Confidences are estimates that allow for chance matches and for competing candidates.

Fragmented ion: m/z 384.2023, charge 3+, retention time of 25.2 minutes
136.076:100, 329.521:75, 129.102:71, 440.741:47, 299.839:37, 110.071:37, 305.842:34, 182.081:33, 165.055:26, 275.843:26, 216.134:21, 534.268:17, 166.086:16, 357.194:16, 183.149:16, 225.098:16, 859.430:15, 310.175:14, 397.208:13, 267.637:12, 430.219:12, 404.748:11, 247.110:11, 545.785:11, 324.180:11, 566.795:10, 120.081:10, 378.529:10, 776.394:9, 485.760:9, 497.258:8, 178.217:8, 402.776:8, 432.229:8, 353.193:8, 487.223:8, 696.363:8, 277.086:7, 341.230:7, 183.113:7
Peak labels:
182.081 y1 +Y
310.175 y2 +K
397.208 y3 +S
534.268 y4 +H
267.637 y4^2
324.180 y5^2 +I
776.394 y6 +E
859.430 y7-64
357.194 b3-18
487.223 b4-17
378.529 prec-17^3
353.193 int(HSK)
110.071 H immonium
136.076 Y immonium
Interpretation: KVM[Oxidation]EIHSKY (confidence 85%) / KVM[Oxidation]ELHKSY (confidence 15%)
Modifications: oxidation on M3; Chemical formula: C51H83N13O15S; Mass error: -0.1 ppm; Share of listed intensity explained: 37%; Backbone bonds with an ion: 6 of 8; Protein: Histone deacetylase 4 (HDAC4, P56524); Measured neutral mass: 1149.585 Da

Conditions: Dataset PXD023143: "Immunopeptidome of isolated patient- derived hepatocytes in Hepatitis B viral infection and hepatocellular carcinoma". The material is from Homo sapiens. Data were acquired on peptides that had not been treated with a protease. Acquisition: HCD on Orbitrap Fusion Lumos.